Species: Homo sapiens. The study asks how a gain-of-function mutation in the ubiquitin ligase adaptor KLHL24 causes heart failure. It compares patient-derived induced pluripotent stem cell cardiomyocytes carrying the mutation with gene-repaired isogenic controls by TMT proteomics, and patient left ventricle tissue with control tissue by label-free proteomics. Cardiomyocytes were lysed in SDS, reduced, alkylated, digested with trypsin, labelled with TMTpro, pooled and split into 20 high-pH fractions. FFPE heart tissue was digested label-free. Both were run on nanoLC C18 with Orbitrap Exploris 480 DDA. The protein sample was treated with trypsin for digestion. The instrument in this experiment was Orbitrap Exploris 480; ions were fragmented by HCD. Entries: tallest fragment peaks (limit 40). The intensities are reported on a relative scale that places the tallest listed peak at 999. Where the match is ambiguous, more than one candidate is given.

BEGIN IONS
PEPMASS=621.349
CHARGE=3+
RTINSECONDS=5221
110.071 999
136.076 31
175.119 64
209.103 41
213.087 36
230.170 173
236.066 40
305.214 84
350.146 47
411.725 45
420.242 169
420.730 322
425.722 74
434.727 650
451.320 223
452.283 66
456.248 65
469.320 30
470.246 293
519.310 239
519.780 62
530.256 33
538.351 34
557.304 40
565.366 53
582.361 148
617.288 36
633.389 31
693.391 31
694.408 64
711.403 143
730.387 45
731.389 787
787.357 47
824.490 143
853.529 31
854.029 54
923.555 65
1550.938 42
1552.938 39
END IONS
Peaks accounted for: y1 +K[TMTpro] at 451.320, y2 +M at 582.361, y3 +E at 711.403, y4 +L at 824.490, y5 +V at 923.555, b1 +[TMTpro]-D at 420.242, b2 +V at 519.310, b4 +PD at 731.389, b5²⁺ +H at 434.727, b6²⁺ +A at 470.246, b7²⁺ +V at 519.780, y3-H2O at 693.391, b5-H2O²⁺ at 425.722, int HA at 209.103, int PD at 213.087, int PDH at 350.146, immonium H at 110.071, whole tag at 305.214
Top hit: [TMTpro]-DVPDHAVLEMK[TMTpro]
P(correct): 0.99
Formula: C70[13C]14H138N16[15N]4O24S
Taxon: Homo sapiens
Residues whose order the peaks leave open: P3-D4